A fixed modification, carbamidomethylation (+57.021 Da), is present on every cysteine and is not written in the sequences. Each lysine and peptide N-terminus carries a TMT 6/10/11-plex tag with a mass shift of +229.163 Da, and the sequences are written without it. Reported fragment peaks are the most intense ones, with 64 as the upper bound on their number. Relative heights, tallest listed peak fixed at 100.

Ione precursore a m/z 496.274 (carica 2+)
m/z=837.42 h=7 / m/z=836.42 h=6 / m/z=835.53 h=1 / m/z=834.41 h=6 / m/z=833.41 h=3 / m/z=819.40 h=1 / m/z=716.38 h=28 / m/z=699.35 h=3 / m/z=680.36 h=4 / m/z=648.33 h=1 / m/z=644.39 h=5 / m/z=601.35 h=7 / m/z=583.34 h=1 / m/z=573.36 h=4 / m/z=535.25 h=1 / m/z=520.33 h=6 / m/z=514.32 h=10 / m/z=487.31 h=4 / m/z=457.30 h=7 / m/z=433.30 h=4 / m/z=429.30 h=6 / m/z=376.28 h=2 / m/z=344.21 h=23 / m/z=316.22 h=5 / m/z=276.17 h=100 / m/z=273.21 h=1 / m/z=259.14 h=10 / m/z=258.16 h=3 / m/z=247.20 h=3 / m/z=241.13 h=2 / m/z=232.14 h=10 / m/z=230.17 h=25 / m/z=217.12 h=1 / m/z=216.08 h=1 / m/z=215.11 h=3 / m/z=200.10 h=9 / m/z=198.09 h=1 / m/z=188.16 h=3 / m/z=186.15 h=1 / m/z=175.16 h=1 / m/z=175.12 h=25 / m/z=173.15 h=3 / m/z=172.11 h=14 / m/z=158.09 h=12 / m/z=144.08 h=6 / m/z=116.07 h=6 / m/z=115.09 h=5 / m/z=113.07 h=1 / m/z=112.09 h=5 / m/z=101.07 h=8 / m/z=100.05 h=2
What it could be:
1) NLGSDTR | confident, 99%
Modified residues: only the fixed ones
Elemental formula: C37[13C]4H71N12[15N]O15
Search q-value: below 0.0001
Source protein: Titin (Ttn, A2ASS6)
Position in protein: 29100-29106
Order not shown by the fragments: none
Explained peaks:
m/z=837.42 h=7 id=none / m/z=836.42 h=6 id=none / m/z=835.53 h=1 id=none / m/z=834.41 h=6 id=none / m/z=833.41 h=3 id=none / m/z=819.40 h=1 id=none / m/z=716.38 h=28 id=b5 / m/z=699.35 h=3 id=b5-NH3 / m/z=680.36 h=4 id=none / m/z=648.33 h=1 id=y6 / m/z=644.39 h=5 id=none / m/z=601.35 h=7 id=b4 / m/z=583.34 h=1 id=b4-H2O / m/z=573.36 h=4 id=a4 / m/z=535.25 h=1 id=y5 / m/z=520.33 h=6 id=none / m/z=514.32 h=10 id=b3 / m/z=487.31 h=4 id=none / m/z=457.30 h=7 id=b2 / m/z=433.30 h=4 id=none / m/z=429.30 h=6 id=a2 / m/z=376.28 h=2 id=none / m/z=344.21 h=23 id=b1 / m/z=316.22 h=5 id=a1 / m/z=276.17 h=100 id=y2 / m/z=273.21 h=1 id=none / m/z=259.14 h=10 id=y2-NH3 / m/z=258.16 h=3 id=y2-H2O / m/z=247.20 h=3 id=none / m/z=241.13 h=2 id=none / m/z=232.14 h=10 id=none / m/z=230.17 h=25 id=cleaved tag / m/z=217.12 h=1 id=none / m/z=216.08 h=1 id=none / m/z=215.11 h=3 id=none / m/z=200.10 h=9 id=none / m/z=198.09 h=1 id=none / m/z=188.16 h=3 id=none / m/z=186.15 h=1 id=none / m/z=175.16 h=1 id=none / m/z=175.12 h=25 id=y1 / m/z=173.15 h=3 id=none / m/z=172.11 h=14 id=none / m/z=158.09 h=12 id=y1-NH3 / m/z=144.08 h=6 id=none / m/z=116.07 h=6 id=none / m/z=115.09 h=5 id=none / m/z=113.07 h=1 id=none / m/z=112.09 h=5 id=immonium R-NH3 / m/z=101.07 h=8 id=none / m/z=100.05 h=2 id=none

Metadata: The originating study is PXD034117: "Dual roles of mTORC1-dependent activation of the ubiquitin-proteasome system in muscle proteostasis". The sample analysed here came from Mus musculus. The digestion used trypsin. The instrument was Q Exactive HF.